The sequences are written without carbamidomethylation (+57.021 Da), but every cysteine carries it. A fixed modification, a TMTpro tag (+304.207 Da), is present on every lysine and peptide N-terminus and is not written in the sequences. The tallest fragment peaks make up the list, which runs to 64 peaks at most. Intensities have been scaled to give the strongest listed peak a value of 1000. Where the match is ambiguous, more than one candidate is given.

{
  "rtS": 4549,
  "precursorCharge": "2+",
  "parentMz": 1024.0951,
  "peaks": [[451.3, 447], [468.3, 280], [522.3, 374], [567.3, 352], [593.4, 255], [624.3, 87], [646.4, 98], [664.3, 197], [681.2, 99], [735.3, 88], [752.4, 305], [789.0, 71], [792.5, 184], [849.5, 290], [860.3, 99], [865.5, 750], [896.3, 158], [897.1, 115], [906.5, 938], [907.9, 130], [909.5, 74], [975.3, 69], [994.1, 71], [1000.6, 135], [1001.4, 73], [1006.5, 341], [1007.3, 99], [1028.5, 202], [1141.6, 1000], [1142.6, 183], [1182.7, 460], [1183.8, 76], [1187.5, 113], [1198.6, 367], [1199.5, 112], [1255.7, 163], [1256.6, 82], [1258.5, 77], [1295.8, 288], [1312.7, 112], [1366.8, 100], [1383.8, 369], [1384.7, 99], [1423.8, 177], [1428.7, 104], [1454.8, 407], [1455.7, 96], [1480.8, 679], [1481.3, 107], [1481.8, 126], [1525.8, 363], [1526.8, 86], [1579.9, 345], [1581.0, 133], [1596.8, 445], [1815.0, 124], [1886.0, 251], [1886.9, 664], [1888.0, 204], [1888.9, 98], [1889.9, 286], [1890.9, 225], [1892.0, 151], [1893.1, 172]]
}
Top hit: YVGGALYLGGGAAAAK, 99%
Calculated mass: 2046.1759 Da
Share of listed intensity explained: 72%
Bond coverage: 15 of 15
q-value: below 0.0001
Organism: Streptomyces formicae
Neutral mass: 2046.176 Da
Residues whose order the peaks leave open: none
Annotation:
451.3,y1
522.3,y2
593.4,y3
664.3,y4
792.5,y6
849.5,y7
906.5,y8
1182.7,y10
1295.8,y11
1366.8,y12
1423.8,y13
1480.8,y14
1579.9,y15
468.3,b1
567.3,b2
624.3,b3
752.4,b5
865.5,b6
1028.5,b7
1141.6,b8
1198.6,b9
1255.7,b10
1312.7,b11
1383.8,b12
1454.8,b13
1525.8,b14
1596.8,b15
646.4,y4-H2O
1000.6,a7
1142.6,b8 iso1
1183.8,y10 iso1
1199.5,b9 iso1
1256.6,b10 iso1
1384.7,b12 iso1
1455.7,b13 iso1
1526.8,b14 iso1
1581.0,y15 iso1

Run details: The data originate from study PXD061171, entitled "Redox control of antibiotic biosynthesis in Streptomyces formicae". The sample was taken from Streptomyces formicae. Recorded for this sample: material: whole-cell biomass; medium: SFM agar; time: 5 days growth. The peptides come from proteins digested with trypsin. Instrument used: Orbitrap Eclipse. Fragmentation used: CID. Fragment masses are of low resolution, good to about 0.5 m/z.